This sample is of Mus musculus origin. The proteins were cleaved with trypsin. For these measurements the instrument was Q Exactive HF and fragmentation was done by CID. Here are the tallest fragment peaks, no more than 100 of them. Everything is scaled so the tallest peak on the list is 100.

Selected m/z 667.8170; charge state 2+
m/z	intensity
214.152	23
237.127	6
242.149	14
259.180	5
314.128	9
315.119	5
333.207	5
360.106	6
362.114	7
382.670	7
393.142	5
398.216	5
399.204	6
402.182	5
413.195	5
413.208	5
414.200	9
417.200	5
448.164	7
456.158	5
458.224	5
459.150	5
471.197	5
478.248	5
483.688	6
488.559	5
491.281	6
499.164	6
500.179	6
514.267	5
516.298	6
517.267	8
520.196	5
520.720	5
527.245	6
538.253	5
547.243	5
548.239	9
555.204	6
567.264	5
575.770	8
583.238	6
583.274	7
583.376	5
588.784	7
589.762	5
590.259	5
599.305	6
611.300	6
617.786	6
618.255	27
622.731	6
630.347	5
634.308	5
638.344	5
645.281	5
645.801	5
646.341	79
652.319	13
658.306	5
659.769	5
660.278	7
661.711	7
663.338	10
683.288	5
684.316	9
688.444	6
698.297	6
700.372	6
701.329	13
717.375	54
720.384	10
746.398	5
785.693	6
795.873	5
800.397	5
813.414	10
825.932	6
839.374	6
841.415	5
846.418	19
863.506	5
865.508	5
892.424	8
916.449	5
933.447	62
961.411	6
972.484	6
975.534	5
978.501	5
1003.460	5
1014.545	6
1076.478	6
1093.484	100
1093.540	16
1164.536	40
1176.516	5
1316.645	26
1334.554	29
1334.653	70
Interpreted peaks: 333.207: y3 | 646.341: y6 | 717.375: y7 | 846.418: y8 | 933.447: y9 | 1093.484: y10 | 547.243: y10²⁺ | 1164.536: y11 | 242.149: b2 | 402.182: b3 | 618.255: b5 | 458.224: y9-H2O²⁺ | 471.197: b4-H2O | 214.152: a2 | 590.259: a5
Interpretation: (cam)-LAC(cam)SEAPTDVSK
Conf.: 0.85
PTMs: carbamidomethylation on the N-terminus and carbamidomethylation on C3
Share of listed intensity explained: 41%
Backbone bonds with an ion: 7 of 11
Protein: 182 kDa tankyrase-1-binding protein (Tnks1bp1, P58871)
Position in protein: 257-268
Neutral mass: 1333.619 Da
Residues whose order the peaks leave open: P7-D9, V10-K12